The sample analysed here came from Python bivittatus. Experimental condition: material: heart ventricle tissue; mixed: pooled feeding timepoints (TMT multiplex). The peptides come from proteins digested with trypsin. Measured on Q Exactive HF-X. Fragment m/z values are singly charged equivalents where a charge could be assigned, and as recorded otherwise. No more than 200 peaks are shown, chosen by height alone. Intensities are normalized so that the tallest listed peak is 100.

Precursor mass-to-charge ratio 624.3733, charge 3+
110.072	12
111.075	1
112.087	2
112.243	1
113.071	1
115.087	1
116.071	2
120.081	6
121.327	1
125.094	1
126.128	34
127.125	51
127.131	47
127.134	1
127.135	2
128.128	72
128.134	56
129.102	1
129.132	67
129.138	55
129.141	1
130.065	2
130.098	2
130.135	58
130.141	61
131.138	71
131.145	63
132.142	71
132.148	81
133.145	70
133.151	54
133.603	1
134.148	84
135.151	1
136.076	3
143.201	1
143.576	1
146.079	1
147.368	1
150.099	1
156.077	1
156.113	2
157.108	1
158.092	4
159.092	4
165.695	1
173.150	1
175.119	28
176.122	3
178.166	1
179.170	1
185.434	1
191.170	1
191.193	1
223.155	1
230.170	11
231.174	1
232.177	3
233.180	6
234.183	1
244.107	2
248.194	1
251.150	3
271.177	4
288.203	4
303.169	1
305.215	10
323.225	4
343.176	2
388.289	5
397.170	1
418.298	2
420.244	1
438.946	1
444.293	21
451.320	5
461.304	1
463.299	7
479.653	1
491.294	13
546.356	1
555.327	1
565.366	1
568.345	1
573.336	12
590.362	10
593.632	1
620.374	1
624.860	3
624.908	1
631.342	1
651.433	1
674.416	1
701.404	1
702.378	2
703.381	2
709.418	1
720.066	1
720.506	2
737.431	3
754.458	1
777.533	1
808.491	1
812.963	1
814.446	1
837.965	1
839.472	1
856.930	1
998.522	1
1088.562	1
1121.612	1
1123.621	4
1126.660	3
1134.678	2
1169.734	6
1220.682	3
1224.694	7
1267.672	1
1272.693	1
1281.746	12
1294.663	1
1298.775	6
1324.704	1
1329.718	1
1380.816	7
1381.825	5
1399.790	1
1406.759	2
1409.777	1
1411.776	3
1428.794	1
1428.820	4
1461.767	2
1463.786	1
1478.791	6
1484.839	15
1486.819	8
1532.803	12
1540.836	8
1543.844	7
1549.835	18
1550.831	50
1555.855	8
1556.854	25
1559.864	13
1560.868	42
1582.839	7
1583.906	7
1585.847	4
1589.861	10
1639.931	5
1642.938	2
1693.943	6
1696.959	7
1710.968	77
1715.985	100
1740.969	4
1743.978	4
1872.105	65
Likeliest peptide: [TMTpro]-WVFK[TMTpro]EEGVLR
Match confidence: confident
Mods: a TMTpro tag on the N-terminus and a TMTpro tag on K4 | Theoretical neutral mass: 1870.0962 Da | Error: +1.0 ppm | Cleavages seen: 9 of 9 | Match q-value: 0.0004 | Precursor neutral mass: 1870.098 Da | Stretches of unproven order: none
Interpreted peaks: imm R-NH3 (112.087), imm F (120.081), reporter ion (126.128), reporter ion (127.125), reporter ion (127.131), reporter ion (127.134), reporter ion (127.135), reporter ion (128.128), reporter ion (128.134), reporter ion (129.132), reporter ion (129.138), reporter ion (129.141), reporter ion (130.135), reporter ion (130.141), reporter ion (131.138), reporter ion (131.145), reporter ion (132.142), reporter ion (132.148), reporter ion (133.145), reporter ion (133.151), reporter ion (134.148), reporter ion (135.151), y1-H2O (157.108), y1-NH3 (158.092), imm W (159.092), y1 (175.119), y1 M+1 (176.122), y2-NH3 (271.177), y2 (288.203), cleaved tag (305.215), y6-NH3++ (343.176), y4 (444.293), a1 (463.299), b1 (491.294), y5-H2O (555.327), y5 (573.336), b2 (590.362), y6 (702.378), FK[TMTpro]E internal (709.418), b3 (737.431), VFK[TMTpro]E internal (808.491), y7 (1134.678), b4 (1169.734), y8 (1281.746), b5 (1298.775), y9 (1380.816), y9 M+1 (1381.825), b7 (1484.839), b8 (1583.906)